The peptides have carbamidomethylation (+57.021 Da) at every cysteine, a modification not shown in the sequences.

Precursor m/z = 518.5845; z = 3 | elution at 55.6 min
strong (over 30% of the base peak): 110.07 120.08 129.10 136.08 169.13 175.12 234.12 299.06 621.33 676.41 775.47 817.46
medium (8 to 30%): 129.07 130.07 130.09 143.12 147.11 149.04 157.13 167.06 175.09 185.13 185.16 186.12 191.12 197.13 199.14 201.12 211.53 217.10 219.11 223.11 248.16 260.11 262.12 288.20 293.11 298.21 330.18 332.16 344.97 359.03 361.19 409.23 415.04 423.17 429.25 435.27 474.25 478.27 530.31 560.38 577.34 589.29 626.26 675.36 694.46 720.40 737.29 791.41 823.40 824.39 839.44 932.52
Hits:
* VCYEGQPVGEFIR (confident, 99%)
Formula: C69H104N18O21S
Calculated mass: 1552.7344 Da
Explained intensity: 33%
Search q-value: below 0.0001
From protein: Glycerol-3-phosphate dehydrogenase [NAD(+)], cytoplasmic (Gpd1, P13707)
Protein positions: 328-340
Neutral mass: 1552.732 Da
Residues whose order the peaks leave open: V1-C2, E4-Q6, G9-E10
Identified fragments:
imm. F 120.08
imm. Y 136.08
y1 175.12
b2 260.11
y2 288.20
y7(2+) 409.23
b3 423.17
y3 435.27
y5 621.33
y6 720.40
b6 737.29
y7 817.46

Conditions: Sample: Mus musculus. Digestion: trypsin. The mass spectrometer used was Q Exactive HF, with HCD as the fragmentation method.